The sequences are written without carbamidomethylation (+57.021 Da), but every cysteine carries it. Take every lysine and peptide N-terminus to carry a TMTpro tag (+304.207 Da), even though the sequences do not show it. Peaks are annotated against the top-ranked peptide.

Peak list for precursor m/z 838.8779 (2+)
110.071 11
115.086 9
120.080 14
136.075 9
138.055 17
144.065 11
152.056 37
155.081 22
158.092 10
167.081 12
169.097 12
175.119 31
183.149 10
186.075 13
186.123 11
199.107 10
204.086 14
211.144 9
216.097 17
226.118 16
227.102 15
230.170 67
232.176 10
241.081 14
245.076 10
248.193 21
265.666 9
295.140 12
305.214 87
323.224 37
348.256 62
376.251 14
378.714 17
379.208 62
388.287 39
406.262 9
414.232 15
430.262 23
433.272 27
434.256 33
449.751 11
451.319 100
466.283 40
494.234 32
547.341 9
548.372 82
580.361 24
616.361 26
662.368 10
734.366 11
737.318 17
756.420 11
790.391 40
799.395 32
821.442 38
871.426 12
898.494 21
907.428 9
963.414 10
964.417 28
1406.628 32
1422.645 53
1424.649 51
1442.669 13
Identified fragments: 175.119 (y1+) | 379.208 (y3+) | 494.234 (y4+) | 737.318 (y6+) | 963.414 (y8+) | 434.256 (b1+) | 547.341 (b2+) | 158.092 (y1-NH3+) | 616.361 (b3-H3PO4+) | 406.262 (a1+) | 120.080 (immonium F) | 305.214 (cleaved tag)
Best hit: ELS(+79.97)PEQDDGFR - almost certain, 99%
Precursor error: -0.2 ppm; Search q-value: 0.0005; Source protein: HEAT repeat-containing protein 6 (Heatr6, Q6P1G0); Residues whose order the peaks leave open: P4-E5, Q6-D7, G9-F10

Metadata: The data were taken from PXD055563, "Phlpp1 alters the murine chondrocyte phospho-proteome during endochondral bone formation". The biological source of the sample is Mus musculus. The sample: material: chondrocytes; extract: phosphopeptide enriched (Fe-NTA); fraction: 11. The proteins were cleaved with trypsin. The instrument in this experiment was Orbitrap Fusion Lumos.